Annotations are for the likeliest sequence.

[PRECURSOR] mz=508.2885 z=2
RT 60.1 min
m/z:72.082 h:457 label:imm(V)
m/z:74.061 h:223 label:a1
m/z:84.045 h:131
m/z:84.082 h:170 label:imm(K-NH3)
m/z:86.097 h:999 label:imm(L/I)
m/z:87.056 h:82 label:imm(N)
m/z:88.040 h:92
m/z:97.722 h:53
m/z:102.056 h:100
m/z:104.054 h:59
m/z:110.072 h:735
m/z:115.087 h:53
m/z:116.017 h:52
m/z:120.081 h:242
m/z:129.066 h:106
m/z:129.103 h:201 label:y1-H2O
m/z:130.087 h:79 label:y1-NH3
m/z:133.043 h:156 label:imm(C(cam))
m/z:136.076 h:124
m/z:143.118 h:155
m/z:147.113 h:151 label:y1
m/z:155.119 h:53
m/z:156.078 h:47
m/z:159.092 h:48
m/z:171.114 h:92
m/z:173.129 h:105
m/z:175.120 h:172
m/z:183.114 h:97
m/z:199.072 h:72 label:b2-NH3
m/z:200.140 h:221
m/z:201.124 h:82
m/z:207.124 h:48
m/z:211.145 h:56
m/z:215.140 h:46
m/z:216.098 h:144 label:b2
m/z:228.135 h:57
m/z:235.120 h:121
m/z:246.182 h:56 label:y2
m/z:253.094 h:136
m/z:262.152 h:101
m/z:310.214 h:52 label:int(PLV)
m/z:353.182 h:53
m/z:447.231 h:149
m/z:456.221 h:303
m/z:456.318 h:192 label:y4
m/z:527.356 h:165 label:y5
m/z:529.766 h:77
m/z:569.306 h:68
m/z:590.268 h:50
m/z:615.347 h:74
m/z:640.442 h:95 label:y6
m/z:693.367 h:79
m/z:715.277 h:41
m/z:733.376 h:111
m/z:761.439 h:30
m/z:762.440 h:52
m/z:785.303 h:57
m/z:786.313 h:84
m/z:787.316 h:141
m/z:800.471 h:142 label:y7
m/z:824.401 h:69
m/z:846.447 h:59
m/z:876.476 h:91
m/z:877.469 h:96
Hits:
1. TNC(+57.02)LAPLVK - 99%
Intensity explained: 40%
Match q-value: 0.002
Protein: Glyceraldehyde-3-phosphate dehydrogenase (NEMVEDRAFT_v1g243086, A7S5Y2)
Taxon: Nematostella vectensis
Residues the ladder does not order: T1-N2, P6-L7

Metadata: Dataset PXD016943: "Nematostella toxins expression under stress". Taxon: Nematostella vectensis. The study asks how abiotic stress affects venom (toxin) production in the sea anemone Nematostella vectensis from populations along a latitudinal cline. For proteomics, female polyps from a Massachusetts and a North Carolina population were exposed to a combined stress (heat, salinity, UV) or kept at control conditions, and their proteomes were compared by label-free quantification, with control and stress samples run in pairs and technical triplicates. Digested with trypsin. MS2 spectra: HCD, acquired on Q Exactive.